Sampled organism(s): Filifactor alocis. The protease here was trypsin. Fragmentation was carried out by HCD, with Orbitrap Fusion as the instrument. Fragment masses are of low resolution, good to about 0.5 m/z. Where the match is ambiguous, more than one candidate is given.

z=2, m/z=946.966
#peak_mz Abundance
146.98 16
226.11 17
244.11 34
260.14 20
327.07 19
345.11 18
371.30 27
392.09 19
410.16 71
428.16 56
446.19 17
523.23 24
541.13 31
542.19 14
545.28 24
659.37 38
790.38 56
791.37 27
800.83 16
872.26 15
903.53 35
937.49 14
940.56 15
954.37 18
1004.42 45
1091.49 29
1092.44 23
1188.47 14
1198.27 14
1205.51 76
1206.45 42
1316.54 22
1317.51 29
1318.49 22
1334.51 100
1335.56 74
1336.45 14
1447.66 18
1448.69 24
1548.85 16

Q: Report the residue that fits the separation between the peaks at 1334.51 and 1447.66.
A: The spacing of 113.15 matches leucine or isoleucine (L/I), whose residue mass is 113.08.

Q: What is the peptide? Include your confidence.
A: ENTTIENSTIMNGVEIK, 99%

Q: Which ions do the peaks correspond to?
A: y1 = 146.98 | b2-18 = 226.11 | b2 = 244.11 | y2 = 260.14 | b3-18 = 327.07 | b3 = 345.11 | y3-18 = 371.30 | b4-18 = 428.16 | b4 = 446.19 | b5-18 = 541.13 | y5 = 545.28 | y6 = 659.37 | y7 = 790.38 | y7 iso1 = 791.37 | b8-17 = 872.26 | y8 = 903.53 | y9 = 1004.42 | y10 = 1091.49 | y10 iso1 = 1092.44 | y11-17 = 1188.47 | y11 = 1205.51 | y11 iso1 = 1206.45 | y12-18 = 1316.54 | y12-17 = 1317.51 | y12-17 iso1 = 1318.49 | y12 = 1334.51 | y12 iso1 = 1335.56 | y13 = 1447.66 | y14 = 1548.85